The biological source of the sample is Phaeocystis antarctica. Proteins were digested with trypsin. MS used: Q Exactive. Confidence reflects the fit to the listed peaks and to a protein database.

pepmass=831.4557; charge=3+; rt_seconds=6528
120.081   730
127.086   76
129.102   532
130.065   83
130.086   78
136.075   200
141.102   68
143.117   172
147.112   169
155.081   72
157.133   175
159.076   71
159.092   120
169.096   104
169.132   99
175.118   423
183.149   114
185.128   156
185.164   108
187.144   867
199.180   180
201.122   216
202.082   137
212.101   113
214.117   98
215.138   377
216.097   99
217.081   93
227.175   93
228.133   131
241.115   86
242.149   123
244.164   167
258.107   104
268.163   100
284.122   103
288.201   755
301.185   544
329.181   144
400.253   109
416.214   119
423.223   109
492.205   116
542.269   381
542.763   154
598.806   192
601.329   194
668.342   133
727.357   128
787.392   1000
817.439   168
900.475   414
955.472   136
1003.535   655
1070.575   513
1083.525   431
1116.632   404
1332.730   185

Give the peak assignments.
{"y1": 147.112, "y2": 244.164, "y3": 301.185, "y4": 400.253, "y7": 601.329, "y9": 787.392, "y10": 900.475, "y12": 1070.575, "b6": 668.342, "b9": 955.472, "b10": 1083.525, "b10++": 542.269, "b11++": 598.806, "y1-H2O": 129.102, "y1-NH3": 130.086, "a2": 143.117, "int. GSG": 202.082, "int. GVG": 214.117, "immonium F": 120.081}

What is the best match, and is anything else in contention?
1. LGHNFVGTEQILLGLIGEGSGVGPK, firm, 99%

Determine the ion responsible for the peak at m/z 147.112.
Peak m/z 147.112 -> y1: the last residue (K), charge 1+.

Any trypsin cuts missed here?
Zero missed sites.

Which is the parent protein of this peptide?
Clp protease ATP binding subunit (clpC, G9FI96), residues 23 to 47.